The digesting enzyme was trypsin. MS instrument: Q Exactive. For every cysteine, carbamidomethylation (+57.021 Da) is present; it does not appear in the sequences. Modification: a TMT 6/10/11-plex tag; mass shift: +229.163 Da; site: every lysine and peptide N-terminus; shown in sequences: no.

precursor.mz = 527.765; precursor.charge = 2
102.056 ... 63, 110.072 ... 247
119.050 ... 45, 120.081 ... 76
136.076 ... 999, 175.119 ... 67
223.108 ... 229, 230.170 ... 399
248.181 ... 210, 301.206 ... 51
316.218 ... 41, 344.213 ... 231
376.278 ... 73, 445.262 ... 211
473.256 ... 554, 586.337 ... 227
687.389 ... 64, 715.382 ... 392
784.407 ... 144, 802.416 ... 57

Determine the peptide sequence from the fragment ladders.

Precursor m/z 527.765 at 2+ works out to 1053.515 Da neutral mass.

From the N-terminus, the b series, with one proton (1.007) as its origin:
b1 344.213: +343.206 = N with the terminal +229.16
b2 473.256: +129.043 = E
b3 586.337: +113.081 = L/I
b4 715.382: +129.045 = E
b5 802.416: +87.034 = S
Difference between MH+ less water and the last b ion: 234.10 = possibly A + Y, or F + S, or H + P

The steps fix NELES(234.10 Da), where a mass stands for residues that they leave open. L is written for L/I.

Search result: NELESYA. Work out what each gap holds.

234.10: YA, 234.100 by calculation
The peptide's calculated mass is 1053.518 Da.

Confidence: high
Fragment ions: b1 (344.213), b2 (473.256), b3 (586.337), b4 (715.382), b5 (802.416), b5-H2O (784.407), a1 (316.218), a2 (445.262), a4 (687.389), Imm-E (102.056), Imm-Y (136.076), intact tag (230.170)